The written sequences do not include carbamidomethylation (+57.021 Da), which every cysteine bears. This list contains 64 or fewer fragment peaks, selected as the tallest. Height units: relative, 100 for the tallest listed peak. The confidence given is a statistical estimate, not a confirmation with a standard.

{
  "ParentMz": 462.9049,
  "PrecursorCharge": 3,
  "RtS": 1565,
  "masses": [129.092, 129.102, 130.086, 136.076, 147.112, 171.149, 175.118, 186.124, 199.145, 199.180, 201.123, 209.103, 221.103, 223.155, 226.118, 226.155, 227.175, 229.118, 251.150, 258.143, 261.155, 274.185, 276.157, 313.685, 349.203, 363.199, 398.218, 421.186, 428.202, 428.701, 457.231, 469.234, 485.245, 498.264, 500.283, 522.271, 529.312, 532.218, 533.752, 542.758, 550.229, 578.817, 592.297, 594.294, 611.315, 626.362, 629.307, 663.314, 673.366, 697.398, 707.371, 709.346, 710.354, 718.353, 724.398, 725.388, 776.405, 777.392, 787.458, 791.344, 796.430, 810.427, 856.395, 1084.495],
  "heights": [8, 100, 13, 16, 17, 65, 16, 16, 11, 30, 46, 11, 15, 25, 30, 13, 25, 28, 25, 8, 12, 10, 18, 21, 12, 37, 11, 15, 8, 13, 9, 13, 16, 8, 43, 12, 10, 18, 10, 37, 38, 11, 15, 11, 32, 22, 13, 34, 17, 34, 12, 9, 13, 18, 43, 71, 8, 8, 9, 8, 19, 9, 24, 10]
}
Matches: {"KPQEQLLECNK": "very high"}
Mods: only the fixed ones | Formula: C58H99N17O20S | Calculated monoisotopic mass: 1385.6973 Da | Mass error: -3.2 ppm | Explained intensity: 27% | Bond coverage: 7 of 10 | Protein: Solute carrier family 2, facilitated glucose transporter member 12 (SLC2A12, Q8TD20) | Order not fixed by the main ion series: K1-P2, Q3-Q5
Peak annotations: 147.112 y1 | 261.155 y2 | 421.186 y3 | 550.229 y4 | 663.314 y5 | 226.155 b2 | 611.315 b5 | 724.398 b6 | 129.102 y1-H2O | 130.086 y1-NH3 | 532.218 y4-H2O | 707.371 b6-NH3 | 457.231 precursor-NH3+++

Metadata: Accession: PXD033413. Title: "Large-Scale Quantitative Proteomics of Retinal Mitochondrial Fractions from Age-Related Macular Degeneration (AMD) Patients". The sample was prepared from Homo sapiens. Conditions of this sample: material: retinal pigment epithelium, organelle-enriched fraction; clinical group: early AMD (Minnesota Grading System stage 2). Cleaved with trypsin. Acquisition instrument: Orbitrap Fusion Lumos.